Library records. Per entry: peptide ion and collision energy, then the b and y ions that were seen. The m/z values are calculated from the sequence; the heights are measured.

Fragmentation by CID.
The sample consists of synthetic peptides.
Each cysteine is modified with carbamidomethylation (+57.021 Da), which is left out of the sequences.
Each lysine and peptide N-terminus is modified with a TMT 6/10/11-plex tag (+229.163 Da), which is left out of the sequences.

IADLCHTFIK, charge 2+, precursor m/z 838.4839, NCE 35
343.254 [15%] "b1"
376.276 [36%] "y1"
414.291 [13%] "b2"
470.250 [1%] "b6++"
489.360 [21%] "y2"
520.773 [3%] "b7++"
529.318 [100%] "b3"
574.328 [1%] "y7++"
594.308 [2%] "b8++"
631.842 [1%] "y8++"
636.428 [30%] "y3"
642.402 [18%] "b4"
650.850 [6%] "b9++"
667.360 [8%] "y9++"
737.476 [32%] "y4"
802.433 [24%] "b5"
874.535 [28%] "y5"
939.492 [19%] "b6"
1034.565 [22%] "y6"
1040.540 [9%] "b7"
1147.650 [74%] "y7"
1187.608 [14%] "b8"
1262.677 [17%] "y8"
1300.692 [30%] "b9"
1333.714 [26%] "y9"

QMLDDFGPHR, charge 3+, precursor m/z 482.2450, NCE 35
156.593 [2%] "y2++"
175.119 [50%] "y1"
205.119 [16%] "y3++"
233.630 [18%] "y4++"
307.164 [88%] "y5++"
312.178 [22%] "y2"
358.229 [25%] "b1"
364.677 [54%] "y6++"
409.231 [64%] "y3"
422.191 [13%] "y7++"
466.252 [87%] "y4"
489.269 [49%] "b2"
544.253 [4%] "y9++"
602.353 [41%] "b3"
613.320 [33%] "y5"
635.808 [76%] "b9++"
717.380 [34%] "b4"
728.347 [12%] "y6"
832.407 [100%] "b5"
843.374 [18%] "y7"
979.476 [7%] "b6"
1036.497 [4%] "b7"

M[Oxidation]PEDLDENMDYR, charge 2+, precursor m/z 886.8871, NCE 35
338.182 [100%] "y2"
377.206 [25%] "b1"
698.293 [25%] "y5"
718.328 [25%] "b4"
827.335 [62%] "y6"
946.439 [38%] "b6"
1055.446 [75%] "y8"
1075.482 [12%] "b7"
1396.568 [62%] "y11"
1435.592 [75%] "b10"

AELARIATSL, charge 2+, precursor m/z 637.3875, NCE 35
219.134 [4%] "y2"
301.207 [9%] "b1"
320.182 [3%] "y3"
385.740 [35%] "b5++"
430.250 [34%] "b2"
442.282 [9%] "b6++"
477.800 [12%] "b7++"
487.287 [2%] "y9++"
504.303 [3%] "y5"
528.324 [23%] "b8++"
543.334 [18%] "b3"
571.840 [100%] "b9++"
614.371 [27%] "b4"
660.404 [5%] "y6"
731.441 [18%] "y7"
770.472 [4%] "b5"
844.525 [38%] "y8"
883.556 [2%] "b6"
954.593 [6%] "b7"
973.568 [26%] "y9"
1055.641 [4%] "b8"
1142.673 [1%] "b9"

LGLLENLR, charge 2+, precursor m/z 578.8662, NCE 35
175.119 [15%] "y1"
288.203 [7%] "y2"
322.690 [1%] "y5++"
343.254 [32%] "b1"
379.232 [3%] "y6++"
400.276 [24%] "b2"
402.246 [66%] "y3"
407.743 [2%] "y7++"
513.360 [59%] "b3"
531.289 [16%] "y4"
626.444 [64%] "b4"
644.373 [24%] "y5"
755.486 [100%] "b5"
757.457 [18%] "y6"
814.478 [95%] "y7"
869.529 [75%] "b6"
982.613 [39%] "b7"

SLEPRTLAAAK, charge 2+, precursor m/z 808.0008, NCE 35
317.202 [6%] "b1"
376.276 [13%] "y1"
402.263 [3%] "y6++"
430.286 [8%] "b2"
447.313 [9%] "y2"
513.811 [1%] "b7++"
518.350 [10%] "y3"
528.840 [100%] "y8++"
549.329 [1%] "b8++"
559.329 [48%] "b3"
584.848 [4%] "b9++"
589.387 [8%] "y4"
593.361 [1%] "y9++"
620.367 [5%] "b10++"
649.903 [4%] "y10++"
656.382 [1%] "b4"
702.471 [8%] "y5"
803.519 [2%] "y6"
812.483 [1%] "b5"
913.530 [2%] "b6"
1026.615 [3%] "b7"
1056.673 [60%] "y8"
1097.652 [4%] "b8"
1168.689 [8%] "b9"
1185.715 [3%] "y9"
1239.726 [11%] "b10"
1298.799 [3%] "y10"

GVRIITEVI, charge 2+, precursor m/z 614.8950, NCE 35
231.170 [5%] "y2"
328.226 [2%] "b4++"
384.768 [2%] "b5++"
386.260 [4%] "b2"
435.292 [6%] "b6++"
499.813 [76%] "b7++"
542.361 [2%] "b3"
549.348 [100%] "b8++"
768.529 [4%] "b5"
843.530 [2%] "y7"
869.577 [2%] "b6"
942.598 [1%] "y8"
998.620 [12%] "b7"
1097.688 [6%] "b8"

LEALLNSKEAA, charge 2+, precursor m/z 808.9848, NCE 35
343.254 [12%] "b1"
424.737 [1%] "y6++"
472.297 [28%] "b2"
537.821 [1%] "y8++"
543.334 [25%] "b3"
573.340 [2%] "y9++"
637.861 [3%] "y10++"
647.393 [9%] "y4"
656.418 [35%] "b4"
664.421 [32%] "b8++"
728.942 [100%] "b9++"
734.425 [24%] "y5"
764.461 [54%] "b10++"
769.502 [27%] "b5"
848.468 [29%] "y6"
883.545 [11%] "b6"
961.552 [31%] "y7"
970.577 [5%] "b7"
1074.636 [19%] "y8"
1145.673 [27%] "y9"
1274.715 [19%] "y10"

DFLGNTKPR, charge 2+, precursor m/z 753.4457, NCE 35
272.172 [4%] "y2"
345.197 [15%] "b1"
365.742 [2%] "y4++"
451.274 [3%] "y6++"
492.266 [15%] "b2"
507.816 [10%] "y7++"
581.351 [100%] "y8++"
605.350 [21%] "b3"
617.863 [15%] "b7++"
629.430 [5%] "y3"
662.371 [5%] "b4"
666.390 [9%] "b8++"
730.477 [19%] "y4"
776.414 [4%] "b5"
844.520 [4%] "y5"
877.462 [3%] "b6"
901.542 [22%] "y6"
1014.626 [12%] "y7"
1161.694 [18%] "y8"
1234.720 [6%] "b7"
1331.772 [3%] "b8"

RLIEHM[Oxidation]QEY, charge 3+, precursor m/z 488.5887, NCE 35
182.081 [17%] "y1"
371.245 [5%] "b4++"
439.182 [5%] "y3"
439.774 [37%] "b5++"
513.292 [17%] "b6++"
577.321 [46%] "b7++"
586.218 [5%] "y4"
641.842 [100%] "b8++"

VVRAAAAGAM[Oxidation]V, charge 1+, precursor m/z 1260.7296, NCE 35
428.307 [16%] "b2"
584.408 [48%] "b3"
655.445 [16%] "b4"
677.329 [4%] "y8"
726.482 [36%] "b5"
797.519 [20%] "b6"
833.430 [8%] "y9"
868.557 [56%] "b7"
925.578 [24%] "b8"
932.498 [8%] "y10"
996.615 [36%] "b9"
1143.651 [100%] "b10"

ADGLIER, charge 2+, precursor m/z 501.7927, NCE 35
175.119 [29%] "y1"
301.207 [7%] "b1"
304.162 [3%] "y2"
416.234 [92%] "b2"
417.246 [16%] "y3"
473.256 [10%] "b3"
530.330 [1%] "y4"
586.340 [37%] "b4"
587.351 [100%] "y5"
699.424 [42%] "b5"
702.378 [6%] "y6"
828.466 [63%] "b6"